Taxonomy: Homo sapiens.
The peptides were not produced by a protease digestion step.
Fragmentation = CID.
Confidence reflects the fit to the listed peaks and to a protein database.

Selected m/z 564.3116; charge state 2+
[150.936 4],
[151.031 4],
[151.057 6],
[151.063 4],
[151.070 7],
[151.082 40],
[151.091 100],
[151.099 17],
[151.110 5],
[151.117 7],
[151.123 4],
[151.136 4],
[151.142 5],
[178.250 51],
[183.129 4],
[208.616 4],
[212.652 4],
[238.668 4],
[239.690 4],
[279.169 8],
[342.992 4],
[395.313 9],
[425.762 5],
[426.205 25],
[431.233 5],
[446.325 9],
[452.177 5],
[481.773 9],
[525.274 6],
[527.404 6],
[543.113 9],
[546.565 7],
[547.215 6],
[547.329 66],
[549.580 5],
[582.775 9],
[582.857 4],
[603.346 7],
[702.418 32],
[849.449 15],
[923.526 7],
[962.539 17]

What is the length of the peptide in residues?
Length: 9 residues.

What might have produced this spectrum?
1. KVFDLVM[Oxidation]LF, confident

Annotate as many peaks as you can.
y_2 279.17
y_3 426.21
b_8^2 481.77
y_4 525.27
b_5 603.35
b_6 702.42
b_7 849.45
b_8 962.54

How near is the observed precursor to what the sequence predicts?
The m/z calculates to 564.3121, so the error is -0.9 ppm.